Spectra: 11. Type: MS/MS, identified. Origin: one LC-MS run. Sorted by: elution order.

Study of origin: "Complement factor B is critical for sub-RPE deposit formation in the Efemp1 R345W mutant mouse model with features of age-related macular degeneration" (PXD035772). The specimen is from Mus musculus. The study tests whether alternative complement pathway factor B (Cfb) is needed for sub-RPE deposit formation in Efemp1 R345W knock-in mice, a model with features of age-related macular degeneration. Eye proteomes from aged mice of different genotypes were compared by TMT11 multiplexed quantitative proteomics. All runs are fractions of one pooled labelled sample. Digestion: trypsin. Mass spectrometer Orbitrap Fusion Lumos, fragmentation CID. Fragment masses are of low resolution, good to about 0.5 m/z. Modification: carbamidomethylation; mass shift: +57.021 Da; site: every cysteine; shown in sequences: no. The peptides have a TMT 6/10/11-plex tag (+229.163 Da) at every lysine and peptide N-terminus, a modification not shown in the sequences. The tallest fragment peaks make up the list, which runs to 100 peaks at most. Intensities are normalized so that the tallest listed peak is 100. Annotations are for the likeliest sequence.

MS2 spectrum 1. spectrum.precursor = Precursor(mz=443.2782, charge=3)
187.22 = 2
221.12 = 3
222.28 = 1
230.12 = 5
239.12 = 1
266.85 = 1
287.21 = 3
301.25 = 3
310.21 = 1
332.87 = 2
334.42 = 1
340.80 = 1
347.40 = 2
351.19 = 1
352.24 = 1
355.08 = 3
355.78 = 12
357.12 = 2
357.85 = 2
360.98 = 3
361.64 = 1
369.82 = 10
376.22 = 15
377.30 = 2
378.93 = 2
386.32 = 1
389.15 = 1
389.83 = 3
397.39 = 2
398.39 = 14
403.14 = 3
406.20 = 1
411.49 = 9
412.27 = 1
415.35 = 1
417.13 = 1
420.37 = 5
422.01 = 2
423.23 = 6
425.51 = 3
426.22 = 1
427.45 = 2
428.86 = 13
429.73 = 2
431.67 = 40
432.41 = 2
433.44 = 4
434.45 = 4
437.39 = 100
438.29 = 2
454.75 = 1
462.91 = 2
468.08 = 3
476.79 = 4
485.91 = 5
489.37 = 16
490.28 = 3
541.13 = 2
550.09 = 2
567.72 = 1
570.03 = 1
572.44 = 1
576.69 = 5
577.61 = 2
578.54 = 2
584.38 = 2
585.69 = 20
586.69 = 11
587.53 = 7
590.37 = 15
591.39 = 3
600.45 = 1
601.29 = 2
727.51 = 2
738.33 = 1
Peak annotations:
y1+	376.22
y2+	489.37
y3+	590.37
b4++	301.25
b5++	369.82
b6++	420.37
b7++	476.79
b6-H2O++	411.49
precursor-H2O+++	437.39
y1+ 13C	377.30
y2+ 13C	490.28
y3+ 13C	591.39
Possible peptides: {"RGASHTLK": "firm, 99%"}
Chemical formula: C52[13C]8H104N16[15N]2O15 | Explained intensity: 44% | Residues the ladder does not order: R1-S4

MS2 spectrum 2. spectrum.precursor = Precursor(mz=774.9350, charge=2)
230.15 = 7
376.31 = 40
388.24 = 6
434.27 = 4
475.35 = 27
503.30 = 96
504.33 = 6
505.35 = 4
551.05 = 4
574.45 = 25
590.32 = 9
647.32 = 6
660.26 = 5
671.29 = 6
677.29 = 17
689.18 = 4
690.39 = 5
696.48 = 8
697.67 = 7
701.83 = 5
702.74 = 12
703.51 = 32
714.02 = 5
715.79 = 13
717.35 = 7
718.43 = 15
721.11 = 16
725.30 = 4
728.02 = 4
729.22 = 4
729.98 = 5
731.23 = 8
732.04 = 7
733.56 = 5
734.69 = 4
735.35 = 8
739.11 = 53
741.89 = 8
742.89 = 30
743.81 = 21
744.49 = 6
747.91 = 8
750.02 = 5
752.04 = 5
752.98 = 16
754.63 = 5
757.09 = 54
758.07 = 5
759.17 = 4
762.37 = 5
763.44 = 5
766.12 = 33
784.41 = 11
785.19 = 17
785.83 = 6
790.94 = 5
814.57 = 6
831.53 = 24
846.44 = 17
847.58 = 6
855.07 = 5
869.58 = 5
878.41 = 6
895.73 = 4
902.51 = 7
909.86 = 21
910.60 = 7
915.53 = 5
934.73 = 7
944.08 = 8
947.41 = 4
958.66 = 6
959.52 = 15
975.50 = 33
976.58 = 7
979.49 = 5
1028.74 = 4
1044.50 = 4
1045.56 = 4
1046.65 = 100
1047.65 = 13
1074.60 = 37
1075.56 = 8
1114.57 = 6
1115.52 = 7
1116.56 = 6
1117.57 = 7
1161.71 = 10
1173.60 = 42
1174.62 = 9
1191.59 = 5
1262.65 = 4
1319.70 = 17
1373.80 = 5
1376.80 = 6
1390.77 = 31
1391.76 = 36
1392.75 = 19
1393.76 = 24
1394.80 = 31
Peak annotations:
y1+	376.31
y3+	574.45
y4+	703.51
y5+	831.53
y6+	902.51
y7+	959.52
y8+	1046.65
y9+	1161.71
y10+	1262.65
b2+	388.24
b3+	503.30
b4+	590.32
b5+	647.32
b6+	718.43
b7+	846.44
b8+	975.50
b9+	1074.60
b10+	1173.60
y5-NH3+	814.57
a6+	690.39
y2+ or a3+	475.35
precursor-H2O++	766.12
b3+ 13C	504.33
b7+ 13C	847.58
b8+ 13C	976.58
y8+ 13C	1047.65
b9+ 13C	1075.56
b10+ 13C	1174.62
Possible peptides: {"GTDSGAQEVVK": "firm, 99%"}
Chemical formula: C60[13C]8H115N15[15N]2O23 | Explained intensity: 46% | Species: Mus musculus | Residues the ladder does not order: none

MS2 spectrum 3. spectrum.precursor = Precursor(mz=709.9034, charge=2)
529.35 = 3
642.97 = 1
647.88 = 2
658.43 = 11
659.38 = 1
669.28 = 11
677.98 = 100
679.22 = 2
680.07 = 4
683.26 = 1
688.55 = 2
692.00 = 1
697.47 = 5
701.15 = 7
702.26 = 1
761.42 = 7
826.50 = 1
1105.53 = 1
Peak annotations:
y4+	529.35
y5+	658.43
b4+	761.42
precursor-H2O++	701.15
y5+ 13C	659.38
Possible peptides: {"RLM[+15.9949]DELQLR": "good, 90%"}
Chemical formula: C57[13C]4H108N17[15N]O18S | Explained intensity: 18% | Species: Mus musculus | Residues the ladder does not order: R1-D4, L6-R9

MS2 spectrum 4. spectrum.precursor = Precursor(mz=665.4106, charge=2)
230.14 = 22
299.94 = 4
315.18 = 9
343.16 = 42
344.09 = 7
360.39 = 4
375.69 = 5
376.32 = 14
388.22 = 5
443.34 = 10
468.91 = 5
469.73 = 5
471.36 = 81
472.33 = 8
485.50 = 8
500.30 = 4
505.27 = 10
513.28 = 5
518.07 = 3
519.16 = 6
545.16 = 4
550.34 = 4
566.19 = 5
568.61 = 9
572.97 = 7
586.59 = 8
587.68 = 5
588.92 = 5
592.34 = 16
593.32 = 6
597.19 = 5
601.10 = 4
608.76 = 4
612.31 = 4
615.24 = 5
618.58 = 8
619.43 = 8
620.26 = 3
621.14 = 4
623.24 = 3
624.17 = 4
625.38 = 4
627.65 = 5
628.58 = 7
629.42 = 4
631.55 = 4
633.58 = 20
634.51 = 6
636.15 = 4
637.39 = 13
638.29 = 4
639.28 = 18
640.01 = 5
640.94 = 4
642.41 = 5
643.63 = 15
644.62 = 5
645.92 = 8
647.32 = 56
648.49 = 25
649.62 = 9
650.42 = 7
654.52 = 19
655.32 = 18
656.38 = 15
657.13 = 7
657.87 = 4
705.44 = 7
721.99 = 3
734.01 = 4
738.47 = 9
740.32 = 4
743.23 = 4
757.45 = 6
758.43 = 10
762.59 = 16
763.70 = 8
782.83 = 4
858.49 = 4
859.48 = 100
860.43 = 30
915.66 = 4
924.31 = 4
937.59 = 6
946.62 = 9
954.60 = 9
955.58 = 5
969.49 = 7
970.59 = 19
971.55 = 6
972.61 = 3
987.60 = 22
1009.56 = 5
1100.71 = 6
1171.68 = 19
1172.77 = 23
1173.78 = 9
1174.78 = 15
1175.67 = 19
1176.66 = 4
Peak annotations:
y1+	376.32
y2+	505.27
y3+	592.34
y4+	705.44
y5+	762.59
y6+	859.48
y7+	987.60
b1+	343.16
b2+	471.36
b5+	738.47
b7+	954.60
y7-H2O+	969.49
y7-NH3+	970.59
b3-H2O+	550.34
b7-NH3+	937.59
a1+	315.18
a2+	443.34
b2+ 13C	472.33
y3+ 13C	593.32
y5+ 13C	763.70
y6+ 13C	860.43
b7+ 13C	955.58
y7-NH3+ 13C	971.55
Possible peptides: {"LQPGLSEK": "firm, 99%"}
Chemical formula: C54[13C]8H106N12[15N]2O17 | Explained intensity: 41% | Species: Mus musculus | Residues the ladder does not order: none

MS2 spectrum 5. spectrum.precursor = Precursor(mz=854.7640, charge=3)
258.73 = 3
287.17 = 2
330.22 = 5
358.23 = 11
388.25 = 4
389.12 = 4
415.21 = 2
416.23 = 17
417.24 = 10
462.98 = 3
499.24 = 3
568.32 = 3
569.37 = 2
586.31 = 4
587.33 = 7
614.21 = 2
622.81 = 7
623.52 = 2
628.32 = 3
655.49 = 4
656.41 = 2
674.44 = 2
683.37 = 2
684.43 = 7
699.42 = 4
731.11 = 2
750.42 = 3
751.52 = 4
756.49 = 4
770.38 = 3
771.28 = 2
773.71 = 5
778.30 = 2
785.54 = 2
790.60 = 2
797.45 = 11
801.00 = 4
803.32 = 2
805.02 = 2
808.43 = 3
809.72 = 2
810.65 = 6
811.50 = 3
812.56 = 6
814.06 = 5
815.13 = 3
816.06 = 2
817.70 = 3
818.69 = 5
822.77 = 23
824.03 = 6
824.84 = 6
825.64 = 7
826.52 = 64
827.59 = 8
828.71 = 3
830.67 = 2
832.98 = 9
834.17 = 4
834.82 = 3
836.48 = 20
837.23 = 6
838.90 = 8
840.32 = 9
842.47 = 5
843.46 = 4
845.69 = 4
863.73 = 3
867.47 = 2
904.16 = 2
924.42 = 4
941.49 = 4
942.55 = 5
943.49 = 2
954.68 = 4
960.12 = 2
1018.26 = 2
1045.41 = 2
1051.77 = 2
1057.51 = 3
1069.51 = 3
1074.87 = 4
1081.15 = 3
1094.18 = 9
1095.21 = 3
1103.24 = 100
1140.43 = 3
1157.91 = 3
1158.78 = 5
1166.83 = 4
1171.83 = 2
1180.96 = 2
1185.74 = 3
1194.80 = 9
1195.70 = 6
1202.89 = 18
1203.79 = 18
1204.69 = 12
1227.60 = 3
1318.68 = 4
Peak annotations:
y20++	1103.24
b1+	358.23
b4+	655.49
b5+	756.49
b7+	942.55
b10+	1318.68
b20++	1194.80
y20-H2O++	1094.18
b6-NH3+	826.52
a1+	330.22
b4+ 13C	656.41
b6-NH3+ 13C	827.59
b7+ 13C	943.49
Possible peptides: {"QPTVTSVCSESAQELAEGQRR": "firm, 99%"}
Chemical formula: C101[13C]4H177N32[15N]O39S | Explained intensity: 35% | Species: Mus musculus | Residues the ladder does not order: P2-V4, S6-V7, C8-E10, S11-R20

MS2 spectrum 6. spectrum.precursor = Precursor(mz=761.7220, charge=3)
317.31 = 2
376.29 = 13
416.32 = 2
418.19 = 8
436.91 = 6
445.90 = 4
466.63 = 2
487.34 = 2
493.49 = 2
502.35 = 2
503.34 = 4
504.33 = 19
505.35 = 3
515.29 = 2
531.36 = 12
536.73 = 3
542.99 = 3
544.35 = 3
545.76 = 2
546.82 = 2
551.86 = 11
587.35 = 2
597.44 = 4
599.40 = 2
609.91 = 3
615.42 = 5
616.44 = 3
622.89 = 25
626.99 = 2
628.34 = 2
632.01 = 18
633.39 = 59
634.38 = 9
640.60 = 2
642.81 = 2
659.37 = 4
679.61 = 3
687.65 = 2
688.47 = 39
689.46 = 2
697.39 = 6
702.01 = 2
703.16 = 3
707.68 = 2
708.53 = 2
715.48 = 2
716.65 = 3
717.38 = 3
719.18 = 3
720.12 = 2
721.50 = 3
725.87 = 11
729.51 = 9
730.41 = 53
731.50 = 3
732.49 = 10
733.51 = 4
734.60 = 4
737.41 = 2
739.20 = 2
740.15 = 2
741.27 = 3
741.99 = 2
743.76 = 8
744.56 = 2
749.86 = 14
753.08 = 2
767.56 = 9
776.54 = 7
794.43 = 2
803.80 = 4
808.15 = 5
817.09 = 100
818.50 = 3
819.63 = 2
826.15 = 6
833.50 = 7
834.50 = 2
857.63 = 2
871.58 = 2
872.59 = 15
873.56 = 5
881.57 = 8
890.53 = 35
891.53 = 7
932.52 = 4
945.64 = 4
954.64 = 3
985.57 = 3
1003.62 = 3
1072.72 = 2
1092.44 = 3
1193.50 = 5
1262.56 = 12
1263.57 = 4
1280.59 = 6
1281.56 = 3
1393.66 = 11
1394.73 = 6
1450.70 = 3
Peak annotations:
y1+	376.29
y2+	504.33
y3+	633.39
y4+	732.49
y5+	833.50
y6+	890.53
y7+	1003.62
y7++	502.35
b2+	416.32
b4+	544.35
b5+	659.37
b8+	932.52
b9+	1092.44
b9++	546.82
b10+	1193.50
b11+	1280.59
b12+	1393.66
b12++	697.39
b13+	1450.70
b13++	725.87
y3-H2O+	615.42
y6-H2O+	872.59
y7-H2O+	985.57
b11-H2O+	1262.56
b11-H2O++	632.01
b12-H2O++	688.47
b14-H2O++	767.56
b15-H2O++	817.09
y2+ 13C	505.35
y3+ 13C	634.38
y4+ 13C	733.51
y5+ 13C	834.50
y6+ 13C	891.53
b11-H2O+ 13C	1263.57
b11+ 13C	1281.56
b12+ 13C	1394.73
Possible peptides: {"SVGADGTDCTSIGTVEQK": "firm, 99%"}
Chemical formula: C88[13C]8H161N23[15N]2O36S | Explained intensity: 60% | Species: Mus musculus | Residues the ladder does not order: S1-V2, G3-A4, G6-D8

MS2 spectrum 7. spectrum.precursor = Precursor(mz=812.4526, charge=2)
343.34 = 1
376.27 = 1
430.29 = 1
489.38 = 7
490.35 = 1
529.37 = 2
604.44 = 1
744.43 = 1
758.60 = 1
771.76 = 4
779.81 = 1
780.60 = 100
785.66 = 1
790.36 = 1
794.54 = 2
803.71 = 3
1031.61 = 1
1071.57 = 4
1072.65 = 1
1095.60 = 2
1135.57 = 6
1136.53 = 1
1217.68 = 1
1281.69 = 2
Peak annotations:
y1+	376.27
y2+	489.38
y3+	604.44
y7+	1095.60
b2+	430.29
b3+	529.37
b5+	744.43
b8+	1135.57
precursor-H2O++	803.71
y2+ 13C	490.35
b8+ 13C	1136.53
Possible peptides: {"LSVTNM[+15.9949]EDLK": "good, 90%"}
Chemical formula: C64[13C]8H124N14[15N]2O23S | Explained intensity: 19% | Species: Mus musculus | Residues the ladder does not order: L1-S2, T4-N5, M6-E7

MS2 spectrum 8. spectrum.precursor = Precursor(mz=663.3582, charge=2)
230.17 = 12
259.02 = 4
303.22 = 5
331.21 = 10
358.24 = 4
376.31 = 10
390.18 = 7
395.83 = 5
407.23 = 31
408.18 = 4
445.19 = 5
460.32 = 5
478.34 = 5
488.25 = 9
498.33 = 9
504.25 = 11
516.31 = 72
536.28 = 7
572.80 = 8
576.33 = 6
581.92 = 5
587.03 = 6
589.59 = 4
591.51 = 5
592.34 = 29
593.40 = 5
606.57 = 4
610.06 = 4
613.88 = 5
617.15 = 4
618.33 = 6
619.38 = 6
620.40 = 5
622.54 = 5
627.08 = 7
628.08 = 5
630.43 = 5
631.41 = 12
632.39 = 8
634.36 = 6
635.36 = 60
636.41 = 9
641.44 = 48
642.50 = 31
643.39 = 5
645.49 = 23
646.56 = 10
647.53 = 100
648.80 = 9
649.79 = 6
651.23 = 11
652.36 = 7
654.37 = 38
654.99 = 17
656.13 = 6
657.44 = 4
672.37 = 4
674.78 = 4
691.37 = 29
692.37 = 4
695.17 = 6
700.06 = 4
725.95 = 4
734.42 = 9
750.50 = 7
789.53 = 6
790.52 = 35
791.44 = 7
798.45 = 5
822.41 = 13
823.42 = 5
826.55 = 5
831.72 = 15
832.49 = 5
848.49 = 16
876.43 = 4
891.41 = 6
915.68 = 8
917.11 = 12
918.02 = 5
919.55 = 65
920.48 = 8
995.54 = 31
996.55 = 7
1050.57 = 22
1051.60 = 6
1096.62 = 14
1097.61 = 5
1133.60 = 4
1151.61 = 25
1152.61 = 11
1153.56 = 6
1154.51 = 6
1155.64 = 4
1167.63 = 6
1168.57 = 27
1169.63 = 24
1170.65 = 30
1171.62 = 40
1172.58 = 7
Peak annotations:
y3+	407.23
y4+	536.28
y5+	635.36
y6+	734.42
y7+	848.49
y8+	995.54
y8++	498.33
b1+	331.21
b2+	478.34
b3+	592.34
b4+	691.37
b5+	790.52
b6+	919.55
b7+	1050.57
b8+	1151.61
y3-NH3+	390.18
y5-NH3+	618.33
b2-H2O+	460.32
b8-H2O+	1133.60
a1+	303.22
precursor-H2O++	654.37
y3+ 13C	408.18
b3+ 13C	593.40
y5+ 13C	636.41
b4+ 13C	692.37
b5+ 13C	791.44
b6+ 13C	920.48
y8+ 13C	996.55
b7+ 13C	1051.60
b8+ 13C	1152.61
Possible peptides: {"TFNVVEMTR": "firm, 99%"}
Chemical formula: C55[13C]4H97N14[15N]O17S | Explained intensity: 39% | Species: Mus musculus | Residues the ladder does not order: none

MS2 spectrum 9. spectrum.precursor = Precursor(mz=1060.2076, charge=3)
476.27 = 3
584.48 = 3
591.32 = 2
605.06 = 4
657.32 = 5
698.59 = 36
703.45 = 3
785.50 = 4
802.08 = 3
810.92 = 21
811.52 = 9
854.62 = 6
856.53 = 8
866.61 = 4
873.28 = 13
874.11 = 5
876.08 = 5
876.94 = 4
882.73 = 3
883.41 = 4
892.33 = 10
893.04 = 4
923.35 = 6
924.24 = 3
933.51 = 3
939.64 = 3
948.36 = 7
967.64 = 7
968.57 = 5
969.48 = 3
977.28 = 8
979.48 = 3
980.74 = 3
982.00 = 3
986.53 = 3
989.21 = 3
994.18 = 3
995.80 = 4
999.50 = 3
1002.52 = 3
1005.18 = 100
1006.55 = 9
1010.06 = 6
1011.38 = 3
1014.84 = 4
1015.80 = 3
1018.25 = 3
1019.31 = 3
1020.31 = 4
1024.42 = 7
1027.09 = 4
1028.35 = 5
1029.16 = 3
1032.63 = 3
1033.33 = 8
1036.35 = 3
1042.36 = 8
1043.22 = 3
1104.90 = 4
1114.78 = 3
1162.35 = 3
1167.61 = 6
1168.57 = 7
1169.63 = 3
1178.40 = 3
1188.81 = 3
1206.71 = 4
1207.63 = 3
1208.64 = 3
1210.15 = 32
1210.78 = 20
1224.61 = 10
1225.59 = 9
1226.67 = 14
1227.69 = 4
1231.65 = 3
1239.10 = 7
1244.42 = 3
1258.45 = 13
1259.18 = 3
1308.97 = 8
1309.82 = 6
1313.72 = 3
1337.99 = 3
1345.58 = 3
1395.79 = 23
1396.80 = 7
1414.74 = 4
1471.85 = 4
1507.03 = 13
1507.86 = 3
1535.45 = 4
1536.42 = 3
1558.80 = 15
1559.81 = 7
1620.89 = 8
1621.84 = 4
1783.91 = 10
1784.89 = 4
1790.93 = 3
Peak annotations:
y4+	703.45
y5+	866.61
y6+	967.64
y7+	1114.78
y10+	1395.79
y10++	698.59
y12+	1620.89
y12++	810.92
y13++	854.62
y15++	933.51
y16++	977.28
b2+	476.27
b5+	785.50
b6+	856.53
b10+	1226.67
b11+	1313.72
b12+	1414.74
b13+	1471.85
b14+	1558.80
b16+	1783.91
b16++	892.33
b19++	1033.33
y6+ 13C	968.57
b10+ 13C	1227.69
b14+ 13C	1559.81
y12+ 13C	1621.84
b16+ 13C	1784.89
Possible peptides: {"M[+15.9949]VPPDAPSSVSTGSPQPPSFTYAQQK": "firm, 99%"}
Chemical formula: C135[13C]8H222N32[15N]2O45S | Explained intensity: 33% | Species: Mus musculus | Residues the ladder does not order: M1-V2, P3-D5, P7-V10, P15-Q16, P17-S19, A23-K26

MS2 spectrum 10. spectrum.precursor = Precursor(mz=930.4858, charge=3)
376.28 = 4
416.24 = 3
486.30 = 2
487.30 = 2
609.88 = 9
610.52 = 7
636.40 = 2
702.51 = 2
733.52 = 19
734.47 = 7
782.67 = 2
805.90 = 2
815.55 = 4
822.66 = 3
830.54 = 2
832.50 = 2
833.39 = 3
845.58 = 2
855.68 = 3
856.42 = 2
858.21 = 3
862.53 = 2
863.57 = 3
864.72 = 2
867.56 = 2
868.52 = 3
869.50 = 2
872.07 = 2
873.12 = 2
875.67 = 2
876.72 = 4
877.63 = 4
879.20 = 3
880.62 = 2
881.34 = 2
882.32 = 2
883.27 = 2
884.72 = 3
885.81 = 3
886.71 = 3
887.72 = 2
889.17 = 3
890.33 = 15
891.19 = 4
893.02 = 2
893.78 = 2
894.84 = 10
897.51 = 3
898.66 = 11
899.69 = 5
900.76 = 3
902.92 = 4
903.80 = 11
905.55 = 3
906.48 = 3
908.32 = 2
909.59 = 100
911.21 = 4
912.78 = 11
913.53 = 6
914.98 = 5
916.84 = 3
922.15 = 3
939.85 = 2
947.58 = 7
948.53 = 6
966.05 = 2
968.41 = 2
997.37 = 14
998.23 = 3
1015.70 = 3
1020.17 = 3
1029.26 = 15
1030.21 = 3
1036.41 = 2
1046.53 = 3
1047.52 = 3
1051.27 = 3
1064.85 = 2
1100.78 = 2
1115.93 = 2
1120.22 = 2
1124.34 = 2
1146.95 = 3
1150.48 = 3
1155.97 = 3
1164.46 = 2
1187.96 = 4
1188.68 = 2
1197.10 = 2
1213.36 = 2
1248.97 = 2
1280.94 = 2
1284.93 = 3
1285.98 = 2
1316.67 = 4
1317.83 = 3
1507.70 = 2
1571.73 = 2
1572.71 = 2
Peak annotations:
y1+	376.28
y3+	636.40
y4+	733.52
y7++	609.88
y12++	893.78
y13++	922.15
b2+	416.24
b6+	832.50
b7+	947.58
b13+	1571.73
b16++	1029.26
y4+ 13C	734.47
b13+ 13C	1572.71
Possible peptides: {"ADAMTLDGGTM[+15.9949]FDAGKPPYK": "firm, 98%"}
Chemical formula: C115[13C]12H200N25[15N]3O37S2 | Explained intensity: 17% | Species: Mus musculus | Residues the ladder does not order: A1-D2, A3-L6, G9-D13, A14-K16, P18-Y19

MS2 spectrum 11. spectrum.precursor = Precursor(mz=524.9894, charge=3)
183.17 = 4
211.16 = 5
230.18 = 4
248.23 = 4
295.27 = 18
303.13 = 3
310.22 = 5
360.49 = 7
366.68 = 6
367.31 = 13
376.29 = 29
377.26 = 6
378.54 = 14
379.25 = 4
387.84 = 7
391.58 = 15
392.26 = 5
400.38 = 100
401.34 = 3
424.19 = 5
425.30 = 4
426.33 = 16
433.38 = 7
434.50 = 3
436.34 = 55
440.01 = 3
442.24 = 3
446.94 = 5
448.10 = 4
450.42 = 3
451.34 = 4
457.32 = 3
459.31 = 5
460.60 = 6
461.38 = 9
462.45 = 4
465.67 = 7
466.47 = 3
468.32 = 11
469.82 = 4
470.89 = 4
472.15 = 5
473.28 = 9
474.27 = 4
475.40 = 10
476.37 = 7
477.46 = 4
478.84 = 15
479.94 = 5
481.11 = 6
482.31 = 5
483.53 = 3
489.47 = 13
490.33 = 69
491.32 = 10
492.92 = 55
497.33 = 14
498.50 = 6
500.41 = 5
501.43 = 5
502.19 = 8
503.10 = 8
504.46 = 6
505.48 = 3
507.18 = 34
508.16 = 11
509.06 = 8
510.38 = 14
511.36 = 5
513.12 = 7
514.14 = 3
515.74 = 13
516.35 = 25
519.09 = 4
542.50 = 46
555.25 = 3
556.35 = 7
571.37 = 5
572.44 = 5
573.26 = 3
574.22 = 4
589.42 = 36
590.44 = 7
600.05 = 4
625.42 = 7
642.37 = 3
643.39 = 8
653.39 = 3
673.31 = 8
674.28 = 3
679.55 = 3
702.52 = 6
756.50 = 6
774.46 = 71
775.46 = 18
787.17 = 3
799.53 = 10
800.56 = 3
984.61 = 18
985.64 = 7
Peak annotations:
y1+	376.29
y2+	490.33
y3+	589.42
y3++	295.27
y4+	702.52
y5+	799.53
y5++	400.38
b3+	556.35
b4+	643.39
b5+	774.46
b6++	436.34
b7+	984.61
b7++	492.92
b8++	542.50
y2-NH3+	473.28
b2-NH3+	426.33
b4-H2O+	625.42
y1+ 13C	377.26
y2-NH3+ 13C	474.27
y2+ 13C	491.32
b5+ 13C	775.46
y5+ 13C	800.56
b7+ 13C	985.64
Possible peptides: {"NVLSMPIVNK": "firm, 99%"}
Chemical formula: C65[13C]8H127N15[15N]2O18S | Explained intensity: 54% | Residues the ladder does not order: N1-L3